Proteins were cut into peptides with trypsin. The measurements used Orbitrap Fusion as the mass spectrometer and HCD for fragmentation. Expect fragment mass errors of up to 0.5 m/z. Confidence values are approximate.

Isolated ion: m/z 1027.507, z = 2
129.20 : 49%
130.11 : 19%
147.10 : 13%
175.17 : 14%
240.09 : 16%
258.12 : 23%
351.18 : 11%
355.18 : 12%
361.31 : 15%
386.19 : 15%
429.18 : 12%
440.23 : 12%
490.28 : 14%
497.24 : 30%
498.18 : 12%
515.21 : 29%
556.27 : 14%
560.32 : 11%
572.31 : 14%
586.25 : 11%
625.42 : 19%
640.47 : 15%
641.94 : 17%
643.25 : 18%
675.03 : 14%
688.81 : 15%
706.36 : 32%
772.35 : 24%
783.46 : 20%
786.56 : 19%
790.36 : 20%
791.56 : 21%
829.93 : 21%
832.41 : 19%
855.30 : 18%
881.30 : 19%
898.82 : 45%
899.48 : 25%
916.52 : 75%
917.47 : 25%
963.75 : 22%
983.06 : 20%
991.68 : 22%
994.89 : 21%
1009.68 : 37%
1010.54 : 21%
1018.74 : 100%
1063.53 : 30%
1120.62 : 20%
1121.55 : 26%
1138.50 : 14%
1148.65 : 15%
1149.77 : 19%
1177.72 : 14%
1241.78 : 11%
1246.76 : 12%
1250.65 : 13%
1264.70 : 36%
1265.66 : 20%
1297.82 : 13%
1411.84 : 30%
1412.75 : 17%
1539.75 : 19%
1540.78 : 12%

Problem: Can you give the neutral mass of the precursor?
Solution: A neutral mass of 2052.999 Da follows from (m/z − 1.00728) × 2.

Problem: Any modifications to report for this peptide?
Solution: Negative.

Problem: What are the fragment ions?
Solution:
147.10,y1
361.31,y3
490.28,y4
706.36,y6
916.52,y8
1063.53,y9
1177.72,y10
1264.70,y11
1411.84,y12
1539.75,y14
898.82,y16^2
258.12,b2
386.19,b3
515.21,b4
572.31,b5
643.25,b6
790.36,b7
1138.50,b10
675.03,b12^2
129.20,y1-H2O
240.09,b2-H2O
497.24,b4-H2O
772.35,b7-H2O
1120.62,b10-H2O
1121.55,b10-NH3
1018.74,parent-H2O^2
917.47,y8+i
1265.66,y11+i
1412.75,y12+i
1540.78,y14+i

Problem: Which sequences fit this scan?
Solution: EQKEGAFSNFPISEETIK [99%]

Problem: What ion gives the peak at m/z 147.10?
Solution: The ion y1 accounts for m/z 147.10: the last residue (K), charge 1+.

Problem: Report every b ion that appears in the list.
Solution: b2, b3, b4, b5, b6, b7, b10 and b12.

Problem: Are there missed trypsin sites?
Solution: Cleavage was missed after K3, for a total of 1.